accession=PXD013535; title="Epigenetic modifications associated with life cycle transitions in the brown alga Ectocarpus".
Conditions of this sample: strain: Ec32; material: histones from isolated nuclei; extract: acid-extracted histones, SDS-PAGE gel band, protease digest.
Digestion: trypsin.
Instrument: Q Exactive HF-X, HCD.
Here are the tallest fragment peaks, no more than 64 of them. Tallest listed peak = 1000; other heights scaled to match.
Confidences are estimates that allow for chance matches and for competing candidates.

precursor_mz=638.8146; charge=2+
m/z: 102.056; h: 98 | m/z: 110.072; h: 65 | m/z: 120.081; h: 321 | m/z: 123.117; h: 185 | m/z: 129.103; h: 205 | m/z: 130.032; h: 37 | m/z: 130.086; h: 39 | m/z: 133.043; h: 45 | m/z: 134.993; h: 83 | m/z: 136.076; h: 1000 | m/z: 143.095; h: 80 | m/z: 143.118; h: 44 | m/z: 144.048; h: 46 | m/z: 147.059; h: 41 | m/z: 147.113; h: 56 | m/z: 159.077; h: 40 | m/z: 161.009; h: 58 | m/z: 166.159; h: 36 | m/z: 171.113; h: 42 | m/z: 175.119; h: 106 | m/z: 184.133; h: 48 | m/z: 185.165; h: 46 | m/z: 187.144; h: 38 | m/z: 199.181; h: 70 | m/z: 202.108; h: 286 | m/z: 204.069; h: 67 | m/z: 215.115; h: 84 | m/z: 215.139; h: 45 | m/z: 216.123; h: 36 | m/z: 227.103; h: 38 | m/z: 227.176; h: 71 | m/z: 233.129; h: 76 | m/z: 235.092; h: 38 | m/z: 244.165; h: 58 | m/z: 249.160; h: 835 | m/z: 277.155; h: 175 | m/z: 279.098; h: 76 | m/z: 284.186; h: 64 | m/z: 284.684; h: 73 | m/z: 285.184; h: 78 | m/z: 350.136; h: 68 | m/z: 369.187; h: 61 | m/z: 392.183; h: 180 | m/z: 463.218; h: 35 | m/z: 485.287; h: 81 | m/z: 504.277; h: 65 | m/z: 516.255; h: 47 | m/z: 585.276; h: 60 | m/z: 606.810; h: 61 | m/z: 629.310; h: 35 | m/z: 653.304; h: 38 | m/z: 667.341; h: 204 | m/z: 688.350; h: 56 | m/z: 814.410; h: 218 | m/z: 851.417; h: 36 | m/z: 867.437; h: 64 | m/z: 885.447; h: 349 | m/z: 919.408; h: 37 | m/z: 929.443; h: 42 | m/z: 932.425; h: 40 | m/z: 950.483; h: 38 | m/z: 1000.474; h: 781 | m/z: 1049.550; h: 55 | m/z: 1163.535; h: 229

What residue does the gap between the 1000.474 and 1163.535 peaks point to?
The interval measures 163.061 and matches tyrosine (Y), residue mass 163.063.

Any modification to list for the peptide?
No reportable modification.

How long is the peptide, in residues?
It contains 10 residues.

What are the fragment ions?
136.076 imm(Y), 249.160 a2, 1000.474 y8, 885.447 y7, 120.081 imm(F), 1163.535 y9, 814.410 y6, 667.341 y5, 392.183 b3, 277.155 b2, 279.098 internal-YD, 350.136 internal-YDA, 504.277 y4, 867.437 y7-H2O, 215.139 internal-LT, 929.443 b7, 187.144 internal-LT-CO, 235.092 y2, 463.218 b4

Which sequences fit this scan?
IYDAFYRLTD - 0.99

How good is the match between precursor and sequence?
m/z (calc) = 638.8141; error = +0.9 ppm.

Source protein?
Band 7 domain-containing protein (Esi_0126_0024, D8LDT1), residues 192 to 201; the same sequence is also encoded elsewhere (other genes: 1).

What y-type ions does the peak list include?
y2, y4, y5, y6, y7, y8 and y9.

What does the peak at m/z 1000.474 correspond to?
That's y8 at m/z 1000.474, in other words the last 8 residues (DAFYRLTD), charge 1+.